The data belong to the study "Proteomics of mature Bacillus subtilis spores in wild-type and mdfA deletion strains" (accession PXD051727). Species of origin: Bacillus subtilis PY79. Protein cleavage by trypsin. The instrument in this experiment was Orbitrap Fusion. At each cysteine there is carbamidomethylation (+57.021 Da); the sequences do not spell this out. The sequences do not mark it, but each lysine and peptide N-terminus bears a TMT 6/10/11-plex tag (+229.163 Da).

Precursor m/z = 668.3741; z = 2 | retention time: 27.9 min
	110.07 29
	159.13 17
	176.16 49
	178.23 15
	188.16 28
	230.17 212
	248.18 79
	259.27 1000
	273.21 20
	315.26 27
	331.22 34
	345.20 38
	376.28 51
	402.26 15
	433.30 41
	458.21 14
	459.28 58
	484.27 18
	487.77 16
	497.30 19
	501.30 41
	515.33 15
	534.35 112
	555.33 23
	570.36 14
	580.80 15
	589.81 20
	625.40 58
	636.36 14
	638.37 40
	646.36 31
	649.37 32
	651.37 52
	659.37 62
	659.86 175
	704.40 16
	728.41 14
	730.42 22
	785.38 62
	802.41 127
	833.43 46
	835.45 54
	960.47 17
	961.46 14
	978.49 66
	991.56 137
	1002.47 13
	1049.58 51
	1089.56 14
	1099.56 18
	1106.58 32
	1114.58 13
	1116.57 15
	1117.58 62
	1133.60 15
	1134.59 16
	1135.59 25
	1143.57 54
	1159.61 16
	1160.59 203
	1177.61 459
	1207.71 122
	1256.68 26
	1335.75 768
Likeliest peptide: DRWDTGK (99%)
Bond coverage: 6 of 6 | Protein match: Surfactin synthase subunit 1 (srfAA, P27206) | Taxon: Bacillus subtilis | Precursor neutral mass: 1334.734 Da
Marked peaks:
m/z 230.17: whole tag
m/z 345.20: b1
m/z 376.28: y1
m/z 433.30: y2
m/z 484.27: b2-17
m/z 487.77: y6-17^2
m/z 501.30: b2
m/z 534.35: y3
m/z 649.37: y4
m/z 659.37: parent-18^2
m/z 659.86: parent-17^2
m/z 785.38: b4-17
m/z 802.41: b4
m/z 835.45: y5
m/z 960.47: b6
m/z 991.56: y6
m/z 1335.75: parent